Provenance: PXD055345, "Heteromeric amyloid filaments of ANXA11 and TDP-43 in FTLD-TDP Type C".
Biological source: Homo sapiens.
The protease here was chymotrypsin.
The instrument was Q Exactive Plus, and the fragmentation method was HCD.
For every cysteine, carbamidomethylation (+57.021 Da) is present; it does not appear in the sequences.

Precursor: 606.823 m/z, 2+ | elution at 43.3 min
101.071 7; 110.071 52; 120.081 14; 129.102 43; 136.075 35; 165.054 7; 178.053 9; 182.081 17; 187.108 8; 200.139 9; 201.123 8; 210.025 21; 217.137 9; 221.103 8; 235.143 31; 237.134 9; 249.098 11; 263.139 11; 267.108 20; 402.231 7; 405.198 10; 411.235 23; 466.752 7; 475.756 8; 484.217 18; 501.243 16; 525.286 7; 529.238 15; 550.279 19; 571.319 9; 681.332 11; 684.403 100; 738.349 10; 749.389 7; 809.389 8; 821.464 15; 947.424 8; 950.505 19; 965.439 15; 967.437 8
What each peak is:
* 684.403 = y6
* 821.464 = y7 +H
* 411.235 = y7++
* 950.505 = y8 +E
* 475.756 = y8++
* 525.286 = y9++ +V
* 263.139 = b2 +YV
* 529.238 = b4 +EH
* 402.231 = y7-H2O++
* 466.752 = y8-H2O++
* 235.143 = a2
* 501.243 = a4
* 249.098 = internal EH-H2O
* 267.108 = internal EH
* 110.071 = immonium H
* 136.075 = immonium Y
Best match: YVEHPEVARL (probable)
PTMs: none
Intensity explained: 56%
Bond coverage: 4 of 9
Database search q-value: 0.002
Organism: Homo sapiens
Neutral mass: 1211.631 Da